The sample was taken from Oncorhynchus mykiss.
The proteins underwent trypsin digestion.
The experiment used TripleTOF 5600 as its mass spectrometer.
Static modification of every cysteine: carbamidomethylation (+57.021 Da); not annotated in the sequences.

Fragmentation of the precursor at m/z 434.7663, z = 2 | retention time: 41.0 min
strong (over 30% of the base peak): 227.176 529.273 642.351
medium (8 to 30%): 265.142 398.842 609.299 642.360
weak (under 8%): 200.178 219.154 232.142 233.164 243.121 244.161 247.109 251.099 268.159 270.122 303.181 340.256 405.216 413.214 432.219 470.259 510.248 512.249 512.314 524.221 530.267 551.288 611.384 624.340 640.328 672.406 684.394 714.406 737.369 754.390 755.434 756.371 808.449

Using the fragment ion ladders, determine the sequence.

The precursor m/z of 434.7663 at charge 2+ translates to a neutral mass of 867.518 Da.

Beginning at water plus a proton (19.018), read the y ions from the C-terminus:
y? 303.181: +284.163 = a mass that would fit Q + R
y? 432.219: +129.038 = E
y? 529.273: +97.054 = P
y? 642.360: +113.087 = L/I
y? 755.434: +113.074 = L/I
How far from the last y ion to MH+? 113.09 = L/I

Start at 1.007 (a proton) and follow the b series from the N-terminus:
b2 227.176: +226.169 = possibly L/I + L/I
b3 340.256: +113.080 = L/I

These singly charged ions give only part of the sequence: LLLPE{284.163}. L stands for leucine or isoleucine, which have the same mass.

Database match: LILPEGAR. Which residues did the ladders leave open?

284.163: GAR, 284.160 by calculation
Whole peptide: calculated 867.518 Da, measured 867.518.

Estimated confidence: 99%
Matched peaks: 303.18 -> y3, 432.22 -> y4, 529.27 -> y5, 265.14 -> y5++, 642.36 -> y6, 755.43 -> y7, 227.18 -> b2, 340.26 -> b3, 512.25 -> y5-NH3, 624.34 -> y6-H2O